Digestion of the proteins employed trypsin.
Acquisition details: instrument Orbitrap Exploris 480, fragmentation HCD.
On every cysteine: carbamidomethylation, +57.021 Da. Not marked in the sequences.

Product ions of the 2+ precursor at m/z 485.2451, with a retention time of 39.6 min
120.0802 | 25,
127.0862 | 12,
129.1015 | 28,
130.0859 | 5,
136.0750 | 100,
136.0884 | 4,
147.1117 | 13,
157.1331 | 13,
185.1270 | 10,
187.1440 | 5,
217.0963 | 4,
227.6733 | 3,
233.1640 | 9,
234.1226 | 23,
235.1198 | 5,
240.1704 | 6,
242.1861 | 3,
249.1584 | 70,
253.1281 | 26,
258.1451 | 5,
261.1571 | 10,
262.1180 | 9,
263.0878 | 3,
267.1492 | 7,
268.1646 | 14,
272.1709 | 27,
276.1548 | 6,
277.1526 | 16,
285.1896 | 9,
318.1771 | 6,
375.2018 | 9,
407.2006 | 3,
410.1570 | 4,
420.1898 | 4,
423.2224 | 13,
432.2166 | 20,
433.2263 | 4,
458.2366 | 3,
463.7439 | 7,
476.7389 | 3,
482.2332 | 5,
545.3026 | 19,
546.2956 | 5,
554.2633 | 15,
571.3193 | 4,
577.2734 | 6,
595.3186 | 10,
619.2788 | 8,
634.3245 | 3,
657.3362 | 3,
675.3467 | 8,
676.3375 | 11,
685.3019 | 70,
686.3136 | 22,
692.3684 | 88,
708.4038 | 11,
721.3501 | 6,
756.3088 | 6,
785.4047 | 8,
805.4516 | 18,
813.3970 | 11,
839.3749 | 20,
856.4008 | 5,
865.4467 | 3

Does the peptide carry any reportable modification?
Yes. Modification(s): carbamylation on K2.

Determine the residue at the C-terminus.
Lysine, K.

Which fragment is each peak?
m/z 147.1117: y1+ +K
m/z 276.1548: y2+ +E
m/z 423.2224: y3+ +F
m/z 554.2633: y4+ +M
m/z 685.3019: y5+ +M
m/z 856.4008: y6+ +K[+43.0058]
m/z 285.1896: b2+ +LK[+43.0058]
m/z 129.1015: y1-H2O+
m/z 130.0859: y1-NH3+
m/z 258.1451: y2-H2O+
m/z 839.3749: y6-NH3+
m/z 420.1898: y6-NH3++
m/z 268.1646: b2-NH3+
m/z 676.3375: b5-H2O+
m/z 476.7389: prec-NH3++
m/z 410.1570: MMF internal
m/z 120.0802: imm F

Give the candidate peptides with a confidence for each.
LK[+43.0058]MMFEK 85%; alternatively another sequence or form 15%

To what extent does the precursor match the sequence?
Calculated m/z 485.2484 implies an error of -6.9 ppm.

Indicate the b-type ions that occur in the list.
b2.

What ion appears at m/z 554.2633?
What appears at m/z 554.2633 is y4+, namely the last 4 residues (MFEK), charge 1+.

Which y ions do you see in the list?
y1, y2, y3, y4, y5 and y6.